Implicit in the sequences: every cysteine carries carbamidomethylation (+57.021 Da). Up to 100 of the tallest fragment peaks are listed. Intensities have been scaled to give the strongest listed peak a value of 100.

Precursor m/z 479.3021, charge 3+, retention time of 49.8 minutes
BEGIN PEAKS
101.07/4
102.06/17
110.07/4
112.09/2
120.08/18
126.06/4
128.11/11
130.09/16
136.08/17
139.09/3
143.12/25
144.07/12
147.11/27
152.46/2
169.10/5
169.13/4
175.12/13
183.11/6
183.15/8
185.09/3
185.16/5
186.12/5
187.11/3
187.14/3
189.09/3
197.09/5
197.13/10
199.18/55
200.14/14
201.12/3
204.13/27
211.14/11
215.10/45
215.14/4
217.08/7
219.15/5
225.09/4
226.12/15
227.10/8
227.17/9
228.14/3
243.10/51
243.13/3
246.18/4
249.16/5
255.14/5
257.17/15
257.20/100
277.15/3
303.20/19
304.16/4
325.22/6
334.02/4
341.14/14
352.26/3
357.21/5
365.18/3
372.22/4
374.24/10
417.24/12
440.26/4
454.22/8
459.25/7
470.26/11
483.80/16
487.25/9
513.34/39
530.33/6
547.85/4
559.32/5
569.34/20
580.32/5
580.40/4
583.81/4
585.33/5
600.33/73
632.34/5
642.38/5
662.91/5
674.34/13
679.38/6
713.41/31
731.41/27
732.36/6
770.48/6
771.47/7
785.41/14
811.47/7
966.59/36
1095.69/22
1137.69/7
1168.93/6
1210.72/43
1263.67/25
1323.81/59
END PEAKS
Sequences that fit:
  LLDKPVKEPIVGK | high
Modifications: none
Molecular formula: C67H118N16O18
Matched intensity: 24%
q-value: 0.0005
Taxon: Drosophila melanogaster
Precursor neutral mass: 1434.884 Da
Order not shown by the fragments: P5-V6, P9-I10
Ion assignments: 147.11 (y(1)), 204.13 (y(2)), 303.20 (y(3)), 513.34 (y(5)), 257.17 (y(5)++), 642.38 (y(6)), 770.48 (y(7)), 966.59 (y(9)), 483.80 (y(9)++), 547.85 (y(10)++), 227.17 (b(2)), 130.09 (y(1)-NH3), 186.12 (y(2)-H2O), 187.11 (y(2)-NH3), 199.18 (a(2)), 325.22 (internal-KPV), 357.21 (internal-LDK), 102.06 (imm. E)

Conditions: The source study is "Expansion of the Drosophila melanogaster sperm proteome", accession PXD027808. The sample analysed here came from Drosophila melanogaster. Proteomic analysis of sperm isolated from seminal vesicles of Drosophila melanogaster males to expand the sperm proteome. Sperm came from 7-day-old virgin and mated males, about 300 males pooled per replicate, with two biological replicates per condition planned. Digestion: trypsin. The mass spectrometer used for acquisition was Q Exactive.